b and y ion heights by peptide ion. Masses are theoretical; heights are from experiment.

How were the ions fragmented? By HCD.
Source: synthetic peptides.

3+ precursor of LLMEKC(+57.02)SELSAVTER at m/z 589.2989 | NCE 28
175.12;9 = y1
227.18;40 = b2
252.64;4 = y4++
288.16;1 = y5++
304.16;5 = y2
331.68;4 = y6++
358.22;2 = b3
405.21;34 = y3
496.23;10 = b8++
504.28;49 = y4
552.78;3 = b9++
575.31;50 = y5
596.29;5 = b10++
631.81;2 = b11++
640.32;17 = y11++
662.35;89 = y6
681.34;2 = b12++
704.84;13 = y12++
770.36;100 = y13++
775.43;22 = y7
826.90;24 = y14++
862.42;3 = b7
904.47;4 = y8
991.46;35 = b8
1104.54;7 = b9
1151.54;11 = y10
1191.57;1 = b10
1262.61;3 = b11

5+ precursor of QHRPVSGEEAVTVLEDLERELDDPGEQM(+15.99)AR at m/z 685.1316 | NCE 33
175.12;18 = y1
246.16;11 = y2
261.13;6 = y4++
266.12;2 = b2
325.65;2 = y5++
393.19;14 = y3
402.69;100 = y7++
422.23;4 = b3
431.22;6 = b12+++
446.23;6 = b8++
460.20;7 = y8++
510.75;28 = b9++
521.25;38 = y4
546.27;77 = b10++
595.80;43 = b11++
618.35;2 = b5
646.32;44 = b12++
650.29;14 = y5
695.86;14 = b13++
707.31;30 = y6
716.83;3 = y12++
752.40;9 = b14++
781.35;7 = y13++
804.37;37 = y7
816.92;3 = b15++
837.89;5 = y14++
873.43;4 = b23+++
874.43;6 = b16++
887.42;7 = y23+++
895.40;16 = y15++
919.39;6 = y8
959.93;21 = y16++
1016.47;13 = y17++
1091.52;8 = b10
1190.59;5 = b11
1309.64;5 = b23++
1390.71;3 = b13

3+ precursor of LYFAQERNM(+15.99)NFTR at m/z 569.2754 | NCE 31
175.12;4 = y1
276.17;1 = y2
277.15;18 = b2
423.24;1 = y3
424.22;3 = b3
477.73;3 = y7++
495.26;1 = b4
537.28;1 = y4
542.25;4 = y8++
606.28;12 = y9++
641.80;32 = y10++
642.30;23 = b10++
715.34;100 = y11++
715.83;91 = b11++
796.87;25 = y12++
798.36;3 = y6

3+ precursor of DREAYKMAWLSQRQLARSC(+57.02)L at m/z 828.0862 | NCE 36
132.10;15 = y1
272.14;100 = b2
292.13;50 = y2
379.16;19 = y3
401.18;57 = b3
447.71;19 = b7++
472.22;23 = b4
483.23;47 = b8++
535.27;26 = y4
566.31;22 = y9++
576.27;31 = b9++
606.30;72 = y5
609.82;37 = y10++
632.81;18 = b10++
635.28;67 = b5
719.39;55 = y6
759.40;41 = y12++
763.37;81 = b6
794.92;43 = y13++
818.41;80 = b13++
847.45;87 = y7
860.44;77 = y14++
894.41;23 = b7
924.49;39 = y15++
938.98;24 = b15++
965.45;49 = b8
974.50;24 = b16++
1041.54;37 = y17++
1106.06;32 = y18++

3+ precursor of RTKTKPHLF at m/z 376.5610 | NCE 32
166.09;33 = y1
258.16;7 = b2
279.17;9 = y2
308.20;6 = b5++
356.73;3 = b6++
386.25;18 = b3
425.26;100 = b7++
481.80;14 = b8++
513.28;14 = y4
615.39;12 = b5